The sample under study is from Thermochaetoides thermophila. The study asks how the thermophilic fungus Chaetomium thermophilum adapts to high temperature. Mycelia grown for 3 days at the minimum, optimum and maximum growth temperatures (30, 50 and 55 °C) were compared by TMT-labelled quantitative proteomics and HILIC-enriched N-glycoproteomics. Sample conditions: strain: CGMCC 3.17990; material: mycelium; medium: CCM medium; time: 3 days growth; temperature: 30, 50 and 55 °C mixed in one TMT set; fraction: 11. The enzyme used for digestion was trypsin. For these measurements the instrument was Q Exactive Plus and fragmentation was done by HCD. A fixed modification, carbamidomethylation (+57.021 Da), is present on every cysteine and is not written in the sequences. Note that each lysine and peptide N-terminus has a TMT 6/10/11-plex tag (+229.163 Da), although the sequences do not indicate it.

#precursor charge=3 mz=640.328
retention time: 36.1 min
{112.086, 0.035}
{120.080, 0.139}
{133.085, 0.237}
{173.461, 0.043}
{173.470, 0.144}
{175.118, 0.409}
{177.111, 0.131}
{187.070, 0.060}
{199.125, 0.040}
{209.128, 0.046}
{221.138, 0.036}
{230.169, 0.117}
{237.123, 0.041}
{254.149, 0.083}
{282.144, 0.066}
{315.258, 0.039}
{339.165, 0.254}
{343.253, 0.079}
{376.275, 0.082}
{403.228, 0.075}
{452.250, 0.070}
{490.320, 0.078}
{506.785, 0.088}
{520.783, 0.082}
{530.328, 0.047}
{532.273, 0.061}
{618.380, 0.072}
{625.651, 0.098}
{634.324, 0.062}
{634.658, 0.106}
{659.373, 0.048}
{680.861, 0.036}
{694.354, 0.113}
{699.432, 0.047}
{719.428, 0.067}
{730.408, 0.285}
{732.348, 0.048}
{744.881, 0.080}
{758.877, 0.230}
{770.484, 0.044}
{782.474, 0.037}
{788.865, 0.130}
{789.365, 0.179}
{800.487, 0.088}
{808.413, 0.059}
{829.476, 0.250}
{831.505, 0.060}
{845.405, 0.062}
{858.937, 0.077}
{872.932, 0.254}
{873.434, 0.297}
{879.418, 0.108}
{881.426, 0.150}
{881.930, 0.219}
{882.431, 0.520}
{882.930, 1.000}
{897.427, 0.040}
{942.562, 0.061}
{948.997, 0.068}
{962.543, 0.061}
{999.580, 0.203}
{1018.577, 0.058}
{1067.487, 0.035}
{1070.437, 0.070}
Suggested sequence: IFQTLGEFAEEVER + a sodium ion in place of a proton (+21.982 Da) (site open) (fairly confident, 90%)
Protein match: Uncharacterized protein (CTHT_0073750, G0SHX9); Residues: 245-258; Taxon: Chaetomium thermophilum; Observed mass: 1917.962 Da
Peak labels: 112.086 = R-NH3 immonium, 120.080 = F immonium, 175.118 = y1, 230.169 = whole tag, 315.258 = a1, 343.253 = b1, 403.228 = y3, 490.320 = b2, 532.273 = y4, 618.380 = b3, 634.324 = precursor-H2O+++, 634.658 = precursor-NH3+++, 719.428 = b4, 732.348 = y6, 788.865 = y13++, 789.365 = y13++ M+1, 879.418 = y7, 1070.437 = y9-NH3